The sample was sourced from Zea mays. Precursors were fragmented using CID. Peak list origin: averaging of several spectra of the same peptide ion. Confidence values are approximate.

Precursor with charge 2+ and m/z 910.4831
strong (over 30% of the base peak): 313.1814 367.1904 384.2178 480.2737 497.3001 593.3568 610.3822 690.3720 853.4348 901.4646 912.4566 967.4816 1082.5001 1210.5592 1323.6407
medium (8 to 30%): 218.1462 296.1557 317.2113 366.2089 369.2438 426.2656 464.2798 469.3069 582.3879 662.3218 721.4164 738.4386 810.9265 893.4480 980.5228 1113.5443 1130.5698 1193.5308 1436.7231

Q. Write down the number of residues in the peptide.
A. Residue count: 16.

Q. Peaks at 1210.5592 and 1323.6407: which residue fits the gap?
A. The distance between the peaks is 113.0815, which fits the residue mass of leucine or isoleucine (L/I), 113.0841.

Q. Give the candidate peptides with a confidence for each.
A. QALALLQDNYPEFVAK
Assignment confidence: 0.99

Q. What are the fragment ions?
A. y2 (218.1462), y3 (317.2113), y4 (464.2798), y6 (690.3720), y7 (853.4348), y8 (967.4816), y9 (1082.5001), y10 (1210.5592), y11 (1323.6407), y11++ (662.3218), y12 (1436.7231), y14++ (810.9265), b3 (313.1814), b4 (384.2178), b5 (497.3001), b6 (610.3822), b7 (738.4386), b10 (1130.5698), y10-NH3 (1193.5308), b3-NH3 (296.1557), b4-H2O (366.2089), b4-NH3 (367.1904), b5-NH3 (480.2737), b6-NH3 (593.3568), b7-NH3 (721.4164), b10-NH3 (1113.5443), a5 (469.3069), a6 (582.3879), precursor-H2O++ (901.4646), internal-ALAL (369.2438), internal-ALLQ (426.2656)

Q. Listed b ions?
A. b3, b4, b5, b6, b7 and b10.